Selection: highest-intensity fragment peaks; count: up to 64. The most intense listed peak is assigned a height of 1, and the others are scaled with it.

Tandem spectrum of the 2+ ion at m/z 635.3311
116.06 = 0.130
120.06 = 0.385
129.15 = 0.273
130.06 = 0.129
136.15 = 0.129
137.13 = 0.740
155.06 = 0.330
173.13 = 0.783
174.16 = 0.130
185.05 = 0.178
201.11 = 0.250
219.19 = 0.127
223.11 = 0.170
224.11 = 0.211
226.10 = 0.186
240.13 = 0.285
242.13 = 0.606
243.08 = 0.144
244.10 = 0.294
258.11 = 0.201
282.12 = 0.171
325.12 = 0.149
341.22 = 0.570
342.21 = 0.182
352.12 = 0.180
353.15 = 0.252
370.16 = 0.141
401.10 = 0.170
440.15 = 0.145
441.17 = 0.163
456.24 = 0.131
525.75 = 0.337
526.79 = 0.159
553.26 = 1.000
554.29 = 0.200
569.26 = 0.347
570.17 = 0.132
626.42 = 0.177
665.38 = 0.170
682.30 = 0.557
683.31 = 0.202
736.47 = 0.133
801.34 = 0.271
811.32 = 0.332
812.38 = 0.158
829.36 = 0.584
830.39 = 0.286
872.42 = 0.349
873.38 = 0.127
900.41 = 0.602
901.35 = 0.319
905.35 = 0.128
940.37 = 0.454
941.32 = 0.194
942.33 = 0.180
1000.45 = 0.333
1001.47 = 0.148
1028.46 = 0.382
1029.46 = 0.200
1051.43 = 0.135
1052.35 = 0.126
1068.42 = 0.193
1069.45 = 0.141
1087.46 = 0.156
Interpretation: ASR[+10.0083]DEIFAQSK[+8.0142]
Estimated confidence: 0.99
Share of listed intensity explained: 46%
Cleavages seen: 8 of 10
Source protein: Myosin-10 (MYH10, P35580)
Protein's organism: Homo sapiens
Residues the ladder does not order: A1-R3
Peaks accounted for:
116.06 = 0.130 unassigned
120.06 = 0.385 F immonium
129.15 = 0.273 unassigned
130.06 = 0.129 unassigned
136.15 = 0.129 unassigned
137.13 = 0.740 y1-H2O+
155.06 = 0.330 y1+
173.13 = 0.783 unassigned
174.16 = 0.130 unassigned
185.05 = 0.178 unassigned
201.11 = 0.250 unassigned
219.19 = 0.127 unassigned
223.11 = 0.170 unassigned
224.11 = 0.211 y2-H2O+
226.10 = 0.186 unassigned
240.13 = 0.285 unassigned
242.13 = 0.606 y2+
243.08 = 0.144 unassigned
244.10 = 0.294 unassigned
258.11 = 0.201 unassigned
282.12 = 0.171 unassigned
325.12 = 0.149 b3+
341.22 = 0.570 unassigned
342.21 = 0.182 unassigned
352.12 = 0.180 y3-H2O+
353.15 = 0.252 y3-NH3+
370.16 = 0.141 y3+
401.10 = 0.170 unassigned
440.15 = 0.145 b4+
441.17 = 0.163 y4+
456.24 = 0.131 unassigned
525.75 = 0.337 unassigned
526.79 = 0.159 unassigned
553.26 = 1.000 unassigned
554.29 = 0.200 unassigned
569.26 = 0.347 b5+
570.17 = 0.132 b5+ isotope
626.42 = 0.177 p-H2O++
665.38 = 0.170 unassigned
682.30 = 0.557 b6+
683.31 = 0.202 b6+ isotope
736.47 = 0.133 unassigned
801.34 = 0.271 a7+
811.32 = 0.332 b7-H2O+
812.38 = 0.158 unassigned
829.36 = 0.584 b7+
830.39 = 0.286 y7+
872.42 = 0.349 unassigned
873.38 = 0.127 unassigned
900.41 = 0.602 b8+
901.35 = 0.319 b8+ isotope
905.35 = 0.128 unassigned
940.37 = 0.454 unassigned
941.32 = 0.194 unassigned
942.33 = 0.180 unassigned
1000.45 = 0.333 unassigned
1001.47 = 0.148 unassigned
1028.46 = 0.382 b9+
1029.46 = 0.200 b9+ isotope
1051.43 = 0.135 unassigned
1052.35 = 0.126 unassigned
1068.42 = 0.193 unassigned
1069.45 = 0.141 unassigned
1087.46 = 0.156 a10+

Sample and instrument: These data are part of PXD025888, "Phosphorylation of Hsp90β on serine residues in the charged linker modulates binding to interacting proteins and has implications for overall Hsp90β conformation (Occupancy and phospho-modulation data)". This one is from Homo sapiens. Data acquired on Orbitrap Fusion. Fragment m/z values are accurate only to about 0.5.